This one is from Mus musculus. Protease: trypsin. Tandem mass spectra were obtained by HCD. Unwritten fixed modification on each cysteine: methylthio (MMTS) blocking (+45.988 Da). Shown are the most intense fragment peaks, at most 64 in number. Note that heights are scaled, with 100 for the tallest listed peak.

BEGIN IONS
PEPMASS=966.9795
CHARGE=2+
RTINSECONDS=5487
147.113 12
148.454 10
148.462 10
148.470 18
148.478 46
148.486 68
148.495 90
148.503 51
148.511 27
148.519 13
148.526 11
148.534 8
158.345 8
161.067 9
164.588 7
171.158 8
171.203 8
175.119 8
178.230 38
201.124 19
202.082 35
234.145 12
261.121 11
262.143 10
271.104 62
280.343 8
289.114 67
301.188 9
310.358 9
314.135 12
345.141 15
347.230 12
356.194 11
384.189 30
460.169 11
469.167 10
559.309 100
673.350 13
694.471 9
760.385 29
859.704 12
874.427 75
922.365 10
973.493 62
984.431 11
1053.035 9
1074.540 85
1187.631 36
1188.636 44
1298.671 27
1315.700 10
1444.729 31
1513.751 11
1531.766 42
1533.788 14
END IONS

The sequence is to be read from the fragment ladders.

At charge 2+, a precursor m/z of 966.9795 gives a neutral mass of 1931.944 Da.

We read the y series from the C-terminus, starting from water plus a proton (19.018):
y1 147.113: +128.095 = K
y3 347.230: +200.117 = a gap, perhaps L/I + S, or T + V
y5 559.309: +212.079 = a gap, perhaps D + P
y6 673.350: +114.041 = N
y7 760.385: +87.035 = S
y8 874.427: +114.042 = N
y9 973.493: +99.066 = V
y10 1074.540: +101.047 = T
y11 1187.631: +113.091 = L/I
y12 1315.700: +128.069 = Q
y13 1444.729: +129.029 = E
y14 1531.766: +87.037 = S
Last y ion to whole peptide (MH+): 401.19 = residues not identified by this step

b ladder (N-terminus first), start = proton (1.007):
b2 202.082: +201.075 = a gap, perhaps N + S
b3 289.114: +87.032 = S

Between the cleavages of b 289.114 and y 1531.766, by the precursor mass: 113.08 = L/I

Combined: [gap 201.075]SLSEQLTVNSN[gap 212.079][gap 200.117]K. These steps give only the mass of each gap. Leu and Ile weigh the same, so both are written L.

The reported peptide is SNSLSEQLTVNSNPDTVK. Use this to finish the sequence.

201.075 = SN (calculated 201.075)
212.079 = PD (calculated 212.080)
200.117 = TV (calculated 200.116)
Peptide mass: 1931.944 Da (calculated).

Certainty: almost certain, 99%
Assignments: {"147.113": "y1", "347.230": "y3", "559.309": "y5", "673.350": "y6", "760.385": "y7", "874.427": "y8", "973.493": "y9", "1074.540": "y10", "1187.631": "y11", "1315.700": "y12", "1444.729": "y13", "1531.766": "y14", "202.082": "b2", "289.114": "b3", "1298.671": "y12-NH3", "1513.751": "y14-H2O", "271.104": "b3-H2O", "384.189": "b4-H2O", "261.121": "a3", "201.124": "internal-SL", "314.135": "internal-PDT", "345.141": "internal-SEQ", "1188.636": "y11 13C"}